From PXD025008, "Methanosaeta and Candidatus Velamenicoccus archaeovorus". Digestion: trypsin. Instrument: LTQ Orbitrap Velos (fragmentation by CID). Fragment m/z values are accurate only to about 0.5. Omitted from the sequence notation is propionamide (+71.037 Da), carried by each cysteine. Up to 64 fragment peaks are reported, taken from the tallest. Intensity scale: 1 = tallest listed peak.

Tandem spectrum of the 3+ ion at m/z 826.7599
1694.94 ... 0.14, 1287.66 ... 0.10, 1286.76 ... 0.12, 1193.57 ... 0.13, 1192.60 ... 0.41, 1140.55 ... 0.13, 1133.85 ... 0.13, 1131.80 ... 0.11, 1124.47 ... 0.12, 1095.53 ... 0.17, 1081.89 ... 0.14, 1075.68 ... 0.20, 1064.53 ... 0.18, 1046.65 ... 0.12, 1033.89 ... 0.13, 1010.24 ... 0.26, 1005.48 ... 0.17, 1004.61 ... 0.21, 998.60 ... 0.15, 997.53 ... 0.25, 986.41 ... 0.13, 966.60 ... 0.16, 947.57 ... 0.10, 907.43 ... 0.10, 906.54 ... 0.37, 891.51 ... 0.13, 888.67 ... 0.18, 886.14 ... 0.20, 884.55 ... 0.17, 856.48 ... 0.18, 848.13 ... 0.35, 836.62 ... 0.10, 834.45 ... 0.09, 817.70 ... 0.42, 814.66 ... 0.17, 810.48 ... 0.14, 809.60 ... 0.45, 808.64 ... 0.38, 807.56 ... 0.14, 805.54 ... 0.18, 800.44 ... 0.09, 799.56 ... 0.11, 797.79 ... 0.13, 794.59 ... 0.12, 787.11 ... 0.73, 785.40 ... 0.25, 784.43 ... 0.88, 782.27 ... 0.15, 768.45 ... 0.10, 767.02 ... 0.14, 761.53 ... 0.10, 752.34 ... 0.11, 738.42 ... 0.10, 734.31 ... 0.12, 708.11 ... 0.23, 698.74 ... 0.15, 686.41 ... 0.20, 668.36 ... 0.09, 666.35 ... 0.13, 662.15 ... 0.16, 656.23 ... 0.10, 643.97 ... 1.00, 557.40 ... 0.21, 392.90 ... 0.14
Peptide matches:
1. LVSLSSGYVSAQPNAGYPQVVEGR, 90%
Elemental formula: C109H172N30O36
Monoisotopic mass: 2477.2551 Da
Error: +1.1 ppm
Share of listed intensity explained: 53%
Precursor neutral mass: 2477.258 Da
Order not fixed by the main ion series: L1-V2, S3-L4, S5-Y8, S10-A11, P13-N14, P18-V20, V21-R24
Labelled peaks:
ion	m/z
y12²⁺	643.97
y7	784.43
y15²⁺	787.11
b12	1192.60
b9	906.54
b17²⁺	848.13
b20²⁺	1010.24
y7+i	785.40
y13²⁺	708.11
y9	1004.61
y10	1075.68
b11	1064.53
y9+i	1005.48
b17	1694.94
b8	807.56
y7²⁺	392.90
y9-H2O	986.41
y22²⁺	1133.85
y20²⁺	1033.89
b12+i	1193.57
y12	1286.76
b22²⁺ or y22-H2O²⁺	1124.47
b11-H2O	1046.65
y12+i	1287.66
y8	947.57
b9+i	907.43
y16²⁺	836.62